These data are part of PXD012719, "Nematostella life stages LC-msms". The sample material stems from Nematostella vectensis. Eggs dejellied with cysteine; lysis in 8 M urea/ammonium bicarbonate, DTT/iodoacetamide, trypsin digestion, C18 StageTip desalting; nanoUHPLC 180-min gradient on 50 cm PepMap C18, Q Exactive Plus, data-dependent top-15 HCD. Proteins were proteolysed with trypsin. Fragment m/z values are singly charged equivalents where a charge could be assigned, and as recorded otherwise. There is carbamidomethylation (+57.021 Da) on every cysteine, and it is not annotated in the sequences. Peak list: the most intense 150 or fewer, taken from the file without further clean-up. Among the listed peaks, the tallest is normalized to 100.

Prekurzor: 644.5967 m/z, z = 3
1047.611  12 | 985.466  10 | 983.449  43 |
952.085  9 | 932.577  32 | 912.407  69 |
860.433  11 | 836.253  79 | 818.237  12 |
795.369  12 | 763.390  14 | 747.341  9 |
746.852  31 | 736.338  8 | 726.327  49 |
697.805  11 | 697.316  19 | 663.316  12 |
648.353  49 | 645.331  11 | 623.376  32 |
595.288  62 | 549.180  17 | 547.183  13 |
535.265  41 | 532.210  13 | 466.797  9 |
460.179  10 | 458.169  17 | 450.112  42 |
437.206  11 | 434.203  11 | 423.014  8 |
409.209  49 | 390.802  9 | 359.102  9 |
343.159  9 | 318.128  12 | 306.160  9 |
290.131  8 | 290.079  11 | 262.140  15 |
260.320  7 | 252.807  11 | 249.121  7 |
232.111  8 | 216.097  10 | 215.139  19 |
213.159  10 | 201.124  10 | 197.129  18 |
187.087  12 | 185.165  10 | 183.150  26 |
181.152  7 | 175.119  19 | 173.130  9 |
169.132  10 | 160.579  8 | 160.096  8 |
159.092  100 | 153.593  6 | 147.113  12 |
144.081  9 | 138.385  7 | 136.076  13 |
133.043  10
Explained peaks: 147.113 y1 +K, 262.140 y2 +D, 409.209 y3 +F, 595.288 y4 +W, 726.327 y5 +M, 912.407 y6 +W, 983.449 y7 +A, 290.079 b2 +CE, 450.112 b3 +C, 549.180 b4 +V, 836.253 b7 +GDD, 818.237 b7-H2O, 133.043 a1, 290.131 internal WM-CO, 318.128 internal WM, 159.092 imm W, 160.096 imm W isotope
First choice: CECVGDDIAWMWFDK 0.99
PTMs: only the fixed ones
Precursor mass error: -0.3 ppm
Explained intensity: 46%
Backbone bonds with an ion: 11 of 14
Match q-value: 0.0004
Measured neutral mass: 1930.768 Da
Residues the ladder does not order: C1-E2, G5-D7